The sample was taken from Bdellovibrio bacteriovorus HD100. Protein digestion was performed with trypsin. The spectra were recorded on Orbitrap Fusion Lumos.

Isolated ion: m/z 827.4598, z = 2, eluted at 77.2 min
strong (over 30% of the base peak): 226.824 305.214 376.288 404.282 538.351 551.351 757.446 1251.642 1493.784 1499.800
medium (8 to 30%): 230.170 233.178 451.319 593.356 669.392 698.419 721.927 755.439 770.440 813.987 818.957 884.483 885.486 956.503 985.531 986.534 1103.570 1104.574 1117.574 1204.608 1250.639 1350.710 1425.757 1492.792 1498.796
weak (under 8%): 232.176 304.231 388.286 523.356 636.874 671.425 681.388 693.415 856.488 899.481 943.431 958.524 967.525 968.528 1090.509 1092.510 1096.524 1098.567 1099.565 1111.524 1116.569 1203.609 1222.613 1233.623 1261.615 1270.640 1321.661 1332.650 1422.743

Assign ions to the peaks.
305.214: tag ion, 376.288: a1, 404.282: b1, 451.319: y1, 523.356: a2, 538.351: y2, 551.351: b2, 669.392: y3, 698.419: b3, 755.439: b4, 770.440: y4, 856.488: a5, 884.483: b5, 899.481: y5, 956.503: y6, 967.525: b6-H2O, 968.528: b6-H2O iso1, 985.531: b6, 1098.567: b7-H2O, 1103.570: y7, 1116.569: b7, 1203.609: b8, 1233.623: y8-NH3, 1250.639: y8

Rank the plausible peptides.
(+304.21)-VFFGETMSK(+304.21)
Certainty: secure

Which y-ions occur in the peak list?
y1, y2, y3, y4, y5, y6, y7 and y8.

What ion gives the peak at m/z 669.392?
At m/z 669.392: y3, corresponding to the last 3 residues (MSK), charge 1+.

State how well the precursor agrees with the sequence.
Error -2.6 ppm vs. calculated m/z 827.4619.

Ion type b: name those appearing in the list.
b1, b2, b3, b4, b5, b6, b7 and b8.